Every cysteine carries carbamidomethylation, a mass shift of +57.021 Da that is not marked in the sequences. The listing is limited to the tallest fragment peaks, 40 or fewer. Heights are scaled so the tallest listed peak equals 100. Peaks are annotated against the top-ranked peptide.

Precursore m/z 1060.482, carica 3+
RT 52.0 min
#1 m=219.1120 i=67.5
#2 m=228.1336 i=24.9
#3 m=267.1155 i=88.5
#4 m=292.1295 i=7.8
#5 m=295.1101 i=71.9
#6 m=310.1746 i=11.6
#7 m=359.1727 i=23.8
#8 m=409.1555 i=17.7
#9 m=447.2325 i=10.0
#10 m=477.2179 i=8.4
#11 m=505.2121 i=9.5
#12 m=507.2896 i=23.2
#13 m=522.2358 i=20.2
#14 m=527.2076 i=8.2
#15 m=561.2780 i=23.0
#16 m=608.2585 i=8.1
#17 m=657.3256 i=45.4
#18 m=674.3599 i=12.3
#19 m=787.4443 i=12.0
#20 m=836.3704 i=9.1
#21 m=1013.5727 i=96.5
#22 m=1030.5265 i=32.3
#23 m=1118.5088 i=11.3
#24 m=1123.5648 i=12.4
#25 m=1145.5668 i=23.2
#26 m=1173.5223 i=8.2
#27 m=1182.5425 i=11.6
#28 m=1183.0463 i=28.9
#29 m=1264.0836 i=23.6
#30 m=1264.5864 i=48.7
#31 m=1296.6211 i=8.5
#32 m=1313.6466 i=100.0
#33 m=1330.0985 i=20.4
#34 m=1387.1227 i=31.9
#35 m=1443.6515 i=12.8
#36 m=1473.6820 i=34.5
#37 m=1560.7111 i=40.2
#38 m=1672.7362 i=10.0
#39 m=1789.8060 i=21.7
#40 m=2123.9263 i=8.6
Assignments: 219.1120 int(AF); 228.1336 int(LN); 267.1155 a2+; 292.1295 int(YQ); 295.1101 b2+; 310.1746 y2+; 359.1727 int(MLN); 409.1555 int(NMY); 447.2325 y3+; 505.2121 b4-NH3+; 522.2358 b4+; 527.2076 int(PADQD); 561.2780 y4+; 657.3256 y11++; 674.3599 y5+; 787.4443 y6+; 836.3704 y14-NH3++; 1030.5265 y8+; 1118.5088 y19++; 1145.5668 y9+; 1173.5223 y20-H2O++; 1182.5425 y20++; 1183.0463 y20++ M+1; 1264.0836 y21++; 1264.5864 y21++ M+1; 1296.6211 y11-NH3+; 1313.6466 y11+; 1473.6820 y12+; 1560.7111 y13+; 1789.8060 y15+
Proposed peptide: YMLNMYQLDAFTQSCPADQDIINHYK - 0.99
PTMs: only the fixed ones
Chemical formula: C140H207N35O44S3
Theoretical neutral mass: 3178.4198 Da
Intensity explained: 79%
Cleavages seen: 16 of 25
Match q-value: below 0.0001
Protein: Chloride intracellular channel (NEZAVI_LOCUS15233, A0A9P0HUD2)
Species: Nezara viridula
Residues whose order the peaks leave open: Y1-M2, L3-N4, L8-F11, T12-Q13, P16-A17, Q19-D20, Y25-K26

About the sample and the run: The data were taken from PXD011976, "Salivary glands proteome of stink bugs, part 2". The biological source of the sample is Nezara viridula. Experimental condition: material: salivary glands; sex and stage: mature female; extract: soluble protein extract, trypsin digest. The peptides come from proteins digested with trypsin. Data acquired on Q Exactive Plus.